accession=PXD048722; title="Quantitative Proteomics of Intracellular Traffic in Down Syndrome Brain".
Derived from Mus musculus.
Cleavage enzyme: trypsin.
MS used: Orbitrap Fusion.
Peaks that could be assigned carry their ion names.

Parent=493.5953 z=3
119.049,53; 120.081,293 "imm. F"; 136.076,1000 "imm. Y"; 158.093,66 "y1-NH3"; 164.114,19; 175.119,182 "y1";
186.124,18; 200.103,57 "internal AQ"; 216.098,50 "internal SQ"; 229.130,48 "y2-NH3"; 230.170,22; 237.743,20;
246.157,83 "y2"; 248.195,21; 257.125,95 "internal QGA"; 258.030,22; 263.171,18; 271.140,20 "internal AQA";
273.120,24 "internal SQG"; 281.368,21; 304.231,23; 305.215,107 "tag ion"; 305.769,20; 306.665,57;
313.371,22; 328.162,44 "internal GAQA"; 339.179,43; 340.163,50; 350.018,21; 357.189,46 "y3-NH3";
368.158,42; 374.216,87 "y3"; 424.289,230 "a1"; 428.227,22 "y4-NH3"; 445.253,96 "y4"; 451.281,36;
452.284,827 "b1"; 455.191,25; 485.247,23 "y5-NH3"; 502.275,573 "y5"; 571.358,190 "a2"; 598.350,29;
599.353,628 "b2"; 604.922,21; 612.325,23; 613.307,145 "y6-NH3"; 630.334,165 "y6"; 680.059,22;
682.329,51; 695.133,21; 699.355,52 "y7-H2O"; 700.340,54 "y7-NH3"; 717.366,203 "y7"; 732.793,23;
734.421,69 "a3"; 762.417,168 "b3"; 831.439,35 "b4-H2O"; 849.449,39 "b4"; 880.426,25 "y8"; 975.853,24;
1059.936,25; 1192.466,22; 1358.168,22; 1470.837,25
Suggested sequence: [+304.2071]-FFYSQGAQAR
Probability: 99%
Alternatives: none in contention
Modifications: a TMTpro tag on the N-terminus
Elemental formula: C62[13C]7H100N16[15N]2O18
Calculated monoisotopic mass: 1477.7639 Da
Mass error: +0.1 ppm
Share of listed intensity explained: 87%
Backbone bonds with an ion: 9 of 9
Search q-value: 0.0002
Source protein: Phosphatase and actin regulator 1 (Phactr1, Q2M3X8)
Organism: Mus musculus
Precursor neutral mass: 1477.764 Da